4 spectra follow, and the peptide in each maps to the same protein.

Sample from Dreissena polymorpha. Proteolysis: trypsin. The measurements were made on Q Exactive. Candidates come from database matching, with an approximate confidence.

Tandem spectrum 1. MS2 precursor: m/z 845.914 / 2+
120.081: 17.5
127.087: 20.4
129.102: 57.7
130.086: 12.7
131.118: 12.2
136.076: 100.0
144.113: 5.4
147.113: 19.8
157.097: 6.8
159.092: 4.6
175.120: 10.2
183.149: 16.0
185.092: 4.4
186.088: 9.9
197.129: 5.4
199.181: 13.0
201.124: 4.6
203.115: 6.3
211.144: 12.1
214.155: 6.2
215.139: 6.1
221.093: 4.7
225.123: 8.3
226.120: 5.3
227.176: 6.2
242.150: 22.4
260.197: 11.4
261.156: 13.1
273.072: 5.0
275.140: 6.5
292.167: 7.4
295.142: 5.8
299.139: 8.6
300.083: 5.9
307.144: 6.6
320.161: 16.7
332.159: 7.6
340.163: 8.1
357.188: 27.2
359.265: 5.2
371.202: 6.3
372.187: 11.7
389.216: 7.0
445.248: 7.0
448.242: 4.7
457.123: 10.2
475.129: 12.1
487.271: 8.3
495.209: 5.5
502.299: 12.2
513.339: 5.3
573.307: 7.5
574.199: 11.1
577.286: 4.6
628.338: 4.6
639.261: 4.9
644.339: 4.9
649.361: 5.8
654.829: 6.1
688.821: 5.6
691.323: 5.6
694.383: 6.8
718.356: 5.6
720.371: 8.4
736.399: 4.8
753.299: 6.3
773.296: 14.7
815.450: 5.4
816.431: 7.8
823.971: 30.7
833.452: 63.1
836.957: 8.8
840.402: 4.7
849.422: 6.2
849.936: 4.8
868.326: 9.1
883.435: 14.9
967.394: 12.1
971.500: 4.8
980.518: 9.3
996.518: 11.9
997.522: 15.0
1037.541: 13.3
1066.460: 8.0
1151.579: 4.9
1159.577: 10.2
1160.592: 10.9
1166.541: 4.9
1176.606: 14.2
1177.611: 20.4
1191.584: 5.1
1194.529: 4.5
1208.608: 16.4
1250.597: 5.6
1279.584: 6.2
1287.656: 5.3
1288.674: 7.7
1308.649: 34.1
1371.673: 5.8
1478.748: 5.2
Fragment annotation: 147.113 (y1 +K), 261.156 (y2 +N), 389.216 (y3 +Q), 502.299 (y4 +L), 649.361 (y5 +F), 736.399 (y6 +S), 833.452 (y7 +P), 980.518 (y8 +F), 1037.541 (y9 +G), 1151.579 (y10 +N), 1208.608 (y11 +G), 1371.673 (y12 +Y), 157.097 (b2 +VG), 320.161 (b3 +Y), 130.086 (y1-NH3), 371.202 (y3-H2O), 372.187 (y3-NH3), 816.431 (y7-NH3), 1191.584 (y11-NH3), 129.102 (a2), 292.167 (a3), 332.159 (int. FPS), 445.248 (int. PSFL), 573.307 (int. PSFLQ), 120.081 (Imm-F), 136.076 (Imm-Y)
Candidates: {"VGYYGNGFPSFLQNK": "99%"}

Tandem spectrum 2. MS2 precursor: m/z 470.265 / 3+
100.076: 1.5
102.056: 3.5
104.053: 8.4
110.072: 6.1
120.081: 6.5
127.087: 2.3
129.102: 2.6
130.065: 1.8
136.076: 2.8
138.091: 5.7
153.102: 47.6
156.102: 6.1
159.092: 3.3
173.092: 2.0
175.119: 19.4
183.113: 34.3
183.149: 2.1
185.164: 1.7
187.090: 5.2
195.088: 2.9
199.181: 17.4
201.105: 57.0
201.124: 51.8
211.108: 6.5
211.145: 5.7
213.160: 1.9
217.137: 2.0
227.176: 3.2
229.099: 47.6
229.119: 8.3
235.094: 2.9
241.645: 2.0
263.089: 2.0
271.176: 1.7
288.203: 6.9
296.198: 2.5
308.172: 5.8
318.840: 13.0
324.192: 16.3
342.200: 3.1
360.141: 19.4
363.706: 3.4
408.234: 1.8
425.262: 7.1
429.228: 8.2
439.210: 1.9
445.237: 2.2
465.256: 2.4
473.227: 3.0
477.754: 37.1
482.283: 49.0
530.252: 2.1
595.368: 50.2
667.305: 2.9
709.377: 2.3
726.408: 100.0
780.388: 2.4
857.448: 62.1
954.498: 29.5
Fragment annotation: 175.119 (y1 +R), 288.203 (y2 +I), 425.262 (y3 +H), 482.283 (y4 +G), 241.645 (y4++), 595.368 (y5 +L), 726.408 (y6 +M), 363.706 (y6++), 857.448 (y7 +M), 429.228 (y7++), 954.498 (y8 +P), 477.754 (y8++), 229.119 (b2 +EV), 342.200 (b3 +L), 271.176 (y2-NH3), 408.234 (y3-NH3), 465.256 (y4-NH3), 709.377 (y6-NH3), 211.108 (b2-H2O), 324.192 (b3-H2O), 102.056 (a1), 201.124 (a2), 183.149 (int. LP-CO), 185.164 (int. VL-CO), 195.088 (int. GH), 199.181 (int. LL-CO), 201.105 (int. PM-CO), 211.145 (int. LP), 213.160 (int. VL), 227.176 (int. LL), 229.099 (int. PM), 235.094 (int. MM-CO), 263.089 (int. MM), 308.172 (int. LGH), 360.141 (int. PMM), 439.210 (int. MLGH), 473.227 (int. LPMM), 667.305 (int. PMMLGH), 104.053 (Imm-M), 110.072 (Imm-H)
Candidates: {"EVLLPMMLGHIR": "99%"}

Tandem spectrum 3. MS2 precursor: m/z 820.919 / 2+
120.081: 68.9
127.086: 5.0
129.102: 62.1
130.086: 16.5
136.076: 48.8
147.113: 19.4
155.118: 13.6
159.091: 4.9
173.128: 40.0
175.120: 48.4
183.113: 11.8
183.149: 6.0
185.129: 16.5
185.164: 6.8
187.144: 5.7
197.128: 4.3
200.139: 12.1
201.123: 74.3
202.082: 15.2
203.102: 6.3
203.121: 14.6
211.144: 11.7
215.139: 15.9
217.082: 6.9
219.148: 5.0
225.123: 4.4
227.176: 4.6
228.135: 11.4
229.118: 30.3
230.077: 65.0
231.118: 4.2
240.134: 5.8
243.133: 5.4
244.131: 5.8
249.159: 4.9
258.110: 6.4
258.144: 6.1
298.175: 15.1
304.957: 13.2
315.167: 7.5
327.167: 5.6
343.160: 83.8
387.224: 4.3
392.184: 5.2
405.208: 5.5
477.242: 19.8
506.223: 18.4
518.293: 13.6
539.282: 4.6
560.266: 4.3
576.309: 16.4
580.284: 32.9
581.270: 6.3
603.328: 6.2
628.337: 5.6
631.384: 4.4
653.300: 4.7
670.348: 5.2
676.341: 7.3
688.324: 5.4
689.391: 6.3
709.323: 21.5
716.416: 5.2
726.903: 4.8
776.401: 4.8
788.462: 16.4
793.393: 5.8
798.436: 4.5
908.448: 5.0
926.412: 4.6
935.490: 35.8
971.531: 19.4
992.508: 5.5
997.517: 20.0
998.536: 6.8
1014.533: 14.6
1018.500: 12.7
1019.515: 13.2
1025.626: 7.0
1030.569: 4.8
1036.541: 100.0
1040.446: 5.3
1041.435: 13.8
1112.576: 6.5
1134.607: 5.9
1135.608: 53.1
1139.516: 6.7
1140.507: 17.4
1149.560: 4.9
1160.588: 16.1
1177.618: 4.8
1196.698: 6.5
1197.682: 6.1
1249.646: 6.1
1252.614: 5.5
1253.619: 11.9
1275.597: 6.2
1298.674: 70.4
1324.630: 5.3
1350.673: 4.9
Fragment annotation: 175.120 (y1 +R), 580.284 (y5), 709.323 (y6 +E), 935.490 (y8 +II), 1036.541 (y9 +T), 1135.608 (y10 +V), 1298.674 (y11 +Y), 230.077 (b2 +ND), 343.160 (b3 +I), 506.223 (b4 +Y), 1019.515 (y9-NH3), 688.324 (b6-H2O), 202.082 (a2), 315.167 (a3), 173.128 (int. VT-CO), 183.113 (int. VT-H2O), 187.144 (int. TI-CO), 197.128 (int. TI-H2O), 201.123 (int. VT), 215.139 (int. TI), 225.123 (int. IE-H2O), 227.176 (int. II), 229.118 (int. DI), 243.133 (int. IE), 120.081 (Imm-F), 136.076 (Imm-Y)
Candidates: {"NDIYVTIIEGNFSR": "99%"}
Likely also present: VMEDGDLKIGEIQEIVLVGGSTR (3+), giving 231.118 (b2), 477.242 (y5), 576.309 (y6), 689.391 (y7), 788.462 (y8)

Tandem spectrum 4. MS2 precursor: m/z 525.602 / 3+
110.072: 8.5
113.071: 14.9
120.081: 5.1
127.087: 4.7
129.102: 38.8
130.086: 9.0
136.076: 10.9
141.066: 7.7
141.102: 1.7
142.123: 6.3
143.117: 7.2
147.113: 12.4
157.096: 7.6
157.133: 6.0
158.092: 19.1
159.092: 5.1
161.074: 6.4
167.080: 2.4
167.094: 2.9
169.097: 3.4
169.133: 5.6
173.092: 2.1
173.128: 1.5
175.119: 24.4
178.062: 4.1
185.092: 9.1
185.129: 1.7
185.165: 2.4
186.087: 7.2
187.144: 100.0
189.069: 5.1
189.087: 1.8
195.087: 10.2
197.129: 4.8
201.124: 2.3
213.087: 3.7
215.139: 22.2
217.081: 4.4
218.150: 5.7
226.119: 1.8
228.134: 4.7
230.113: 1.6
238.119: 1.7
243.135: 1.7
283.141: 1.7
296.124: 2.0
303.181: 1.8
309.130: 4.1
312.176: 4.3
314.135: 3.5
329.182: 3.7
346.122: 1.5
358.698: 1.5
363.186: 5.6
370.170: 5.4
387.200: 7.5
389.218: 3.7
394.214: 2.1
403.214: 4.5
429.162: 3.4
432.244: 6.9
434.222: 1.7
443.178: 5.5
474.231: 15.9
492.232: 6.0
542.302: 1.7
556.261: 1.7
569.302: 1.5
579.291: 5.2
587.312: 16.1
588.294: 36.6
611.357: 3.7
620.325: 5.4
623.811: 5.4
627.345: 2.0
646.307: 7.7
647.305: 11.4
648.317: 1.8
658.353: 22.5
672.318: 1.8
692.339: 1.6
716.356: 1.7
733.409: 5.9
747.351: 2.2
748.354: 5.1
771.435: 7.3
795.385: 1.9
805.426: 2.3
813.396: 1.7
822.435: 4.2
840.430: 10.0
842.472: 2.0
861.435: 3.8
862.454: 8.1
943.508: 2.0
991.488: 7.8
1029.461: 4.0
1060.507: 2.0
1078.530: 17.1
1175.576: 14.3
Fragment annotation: 147.113 (y1 +K), 363.186 (y3 +SE), 492.232 (y4 +E), 620.325 (y5 +K), 733.409 (y6 +L), 862.454 (y7 +E), 991.488 (y8 +E), 1078.530 (y9 +S), 1175.576 (y10 +P), 588.294 (y10++), 623.811 (y11++ +A), 215.139 (b2 +TL), 329.182 (b3 +N), 129.102 (y1-H2O), 130.086 (y1-NH3), 173.092 (y3-H2O++), 358.698 (y6-NH3++), 1060.507 (y9-H2O), 579.291 (y10-H2O++), 672.318 (y12-NH3++), 197.129 (b2-H2O), 187.144 (a2), 283.141 (int. NAP), 296.124 (int. PSE-H2O), 314.135 (int. PSE), 346.122 (int. SEE), 370.170 (int. NAPS), 443.178 (int. PSEE), 556.261 (int. PSEEL)
Candidates: {"TLNAPSEELKESEK": "99%"}
Likely also present: GHNKPVTALALSPDR (3+), giving 175.119 (y1), 195.087 (b2), 309.130 (b3), 387.200 (y3), 474.231 (y4), 587.312 (y5), 658.353 (y6), 771.435 (y7), 805.426 (b8), 842.472 (y8)

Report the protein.
Dedicator of cytokinesis 1 (DPMN_068051, A0A9D3Z0D1).

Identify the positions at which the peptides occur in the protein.
NDIYVTIIEGNFSR (124-137), EVLLPMMLGHIR (573-584), VGYYGNGFPSFLQNK (1077-1091), TLNAPSEELKESEK (1122-1135).

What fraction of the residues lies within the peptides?
55 of its 1381 residues (4%).